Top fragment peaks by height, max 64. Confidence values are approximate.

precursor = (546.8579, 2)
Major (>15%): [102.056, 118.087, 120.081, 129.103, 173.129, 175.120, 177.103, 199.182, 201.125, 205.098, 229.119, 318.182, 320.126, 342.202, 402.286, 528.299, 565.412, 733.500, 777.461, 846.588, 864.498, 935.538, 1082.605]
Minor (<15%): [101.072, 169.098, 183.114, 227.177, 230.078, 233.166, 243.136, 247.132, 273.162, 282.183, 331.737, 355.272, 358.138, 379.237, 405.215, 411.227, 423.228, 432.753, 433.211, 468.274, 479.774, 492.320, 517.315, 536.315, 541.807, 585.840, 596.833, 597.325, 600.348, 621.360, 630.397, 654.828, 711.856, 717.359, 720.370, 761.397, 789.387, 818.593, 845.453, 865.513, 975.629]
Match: KILPIPAIEV
Conf.: 99%
Other contenders: n/a
Mods: none
Explained intensity: 28%
Protein match: Ketoisovalerate oxidoreductase (GFC01_08270, A0A6N7IQB5)
Labelled peaks: 102.056 = Imm-E; 118.087 = y1; 229.119 = y2-H2O; 247.132 = y2; 282.183 = internal-IPA; 331.737 = b6++; 342.202 = y3-H2O; 355.272 = b3; 379.237 = internal-PIPA; 411.227 = internal-PAIE; 492.320 = internal-PIPAI; 528.299 = y5; 565.412 = b5; 621.360 = internal-PIPAIE; 733.500 = b7; 818.593 = a8; 846.588 = b8; 975.629 = b9

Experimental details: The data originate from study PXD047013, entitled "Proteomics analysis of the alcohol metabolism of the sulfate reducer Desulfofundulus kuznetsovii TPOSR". Taxon: Desulfofundulus sp. TPOSR. Conditions of this sample: strain: TPOSR (DSM 110707); genome: GCF_011393055.1; material: cells; treatment: lactate (20 mM) as electron donor; time: mid-exponential phase. The sample was digested using trypsin. The measurements used Orbitrap Exploris 480 as the mass spectrometer and HCD for fragmentation.